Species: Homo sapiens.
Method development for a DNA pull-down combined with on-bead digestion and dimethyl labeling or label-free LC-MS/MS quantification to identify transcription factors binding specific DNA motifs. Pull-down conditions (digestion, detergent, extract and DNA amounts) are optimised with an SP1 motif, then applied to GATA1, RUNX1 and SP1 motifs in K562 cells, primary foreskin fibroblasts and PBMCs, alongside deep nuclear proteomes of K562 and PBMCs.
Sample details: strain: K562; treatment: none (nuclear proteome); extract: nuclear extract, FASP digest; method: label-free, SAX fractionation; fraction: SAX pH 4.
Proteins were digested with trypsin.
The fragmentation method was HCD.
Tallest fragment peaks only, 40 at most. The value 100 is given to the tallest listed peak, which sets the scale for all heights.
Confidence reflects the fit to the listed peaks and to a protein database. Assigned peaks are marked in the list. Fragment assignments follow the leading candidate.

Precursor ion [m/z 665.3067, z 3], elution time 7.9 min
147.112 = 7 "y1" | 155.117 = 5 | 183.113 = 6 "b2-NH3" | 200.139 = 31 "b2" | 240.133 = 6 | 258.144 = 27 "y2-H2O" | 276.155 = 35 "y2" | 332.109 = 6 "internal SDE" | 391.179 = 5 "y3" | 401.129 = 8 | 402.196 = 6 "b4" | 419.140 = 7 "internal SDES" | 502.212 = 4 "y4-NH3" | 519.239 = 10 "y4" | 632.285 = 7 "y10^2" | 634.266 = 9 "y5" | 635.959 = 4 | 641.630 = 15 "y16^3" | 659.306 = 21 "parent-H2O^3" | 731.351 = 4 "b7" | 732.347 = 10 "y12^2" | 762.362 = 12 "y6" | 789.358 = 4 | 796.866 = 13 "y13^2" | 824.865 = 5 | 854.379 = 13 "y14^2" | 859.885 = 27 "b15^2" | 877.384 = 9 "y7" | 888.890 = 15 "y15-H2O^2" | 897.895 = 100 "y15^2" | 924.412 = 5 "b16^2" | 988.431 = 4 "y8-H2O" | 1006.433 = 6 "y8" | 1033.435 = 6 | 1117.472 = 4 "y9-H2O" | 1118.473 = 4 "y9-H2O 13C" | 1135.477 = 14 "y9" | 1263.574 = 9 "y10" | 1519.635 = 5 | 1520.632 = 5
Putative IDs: {"AKSDESIKEEDKDQDEK": "90%"}
Elemental formula: C80H132N22O37; Mass error: -7.1 ppm; Bonds covered: 15 of 16; Protein's organism: Homo sapiens; Residues the ladder does not order: S6-I7